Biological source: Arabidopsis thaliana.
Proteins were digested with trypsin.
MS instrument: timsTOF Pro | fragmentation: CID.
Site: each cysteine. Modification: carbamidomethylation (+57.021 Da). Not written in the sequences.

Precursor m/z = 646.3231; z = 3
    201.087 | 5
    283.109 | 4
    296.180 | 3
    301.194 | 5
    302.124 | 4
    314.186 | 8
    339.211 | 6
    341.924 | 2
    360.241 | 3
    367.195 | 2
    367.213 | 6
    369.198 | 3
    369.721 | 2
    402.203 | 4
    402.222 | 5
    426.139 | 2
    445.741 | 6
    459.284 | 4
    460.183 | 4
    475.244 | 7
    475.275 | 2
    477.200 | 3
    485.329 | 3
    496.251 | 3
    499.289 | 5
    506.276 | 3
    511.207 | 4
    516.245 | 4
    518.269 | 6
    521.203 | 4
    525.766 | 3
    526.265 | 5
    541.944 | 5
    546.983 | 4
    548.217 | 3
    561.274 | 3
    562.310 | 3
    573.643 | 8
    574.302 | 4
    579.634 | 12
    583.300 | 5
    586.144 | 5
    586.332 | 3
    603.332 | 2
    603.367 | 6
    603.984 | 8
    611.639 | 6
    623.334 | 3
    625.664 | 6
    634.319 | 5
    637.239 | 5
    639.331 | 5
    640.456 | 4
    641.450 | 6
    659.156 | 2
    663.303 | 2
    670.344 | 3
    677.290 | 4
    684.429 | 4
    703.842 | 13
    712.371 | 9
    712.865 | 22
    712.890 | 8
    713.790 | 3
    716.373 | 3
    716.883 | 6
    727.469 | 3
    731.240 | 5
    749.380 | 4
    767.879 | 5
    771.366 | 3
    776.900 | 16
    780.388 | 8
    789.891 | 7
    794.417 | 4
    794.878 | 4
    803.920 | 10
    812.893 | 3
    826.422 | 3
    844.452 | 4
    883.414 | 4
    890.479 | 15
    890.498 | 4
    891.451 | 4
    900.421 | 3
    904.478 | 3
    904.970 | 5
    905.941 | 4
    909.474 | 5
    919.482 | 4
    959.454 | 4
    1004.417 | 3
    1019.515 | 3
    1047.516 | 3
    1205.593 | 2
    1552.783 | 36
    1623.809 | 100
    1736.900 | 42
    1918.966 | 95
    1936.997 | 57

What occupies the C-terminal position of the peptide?
Lysine, K.

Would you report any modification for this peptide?
Modifications to report: none.

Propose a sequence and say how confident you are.
EALAEFEKESAEKDVGGK (99%)

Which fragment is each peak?
201.09: b2, 367.20: b4-H2O, 402.22: y8++, 445.74: y9++, 496.25: b5-H2O, 541.94: y15+++, 574.30: y11++, 579.63: y16+++, 586.33: y6-NH3, 703.84: y13-NH3++, 712.37: y13++, 767.88: y14-H2O++, 776.90: y14++, 780.39: b14-H2O++, 890.48: y9, 904.48: y17++, 1019.52: y10, 1047.52: b9, 1205.59: b11, 1552.78: y14, 1623.81: y15, 1736.90: y16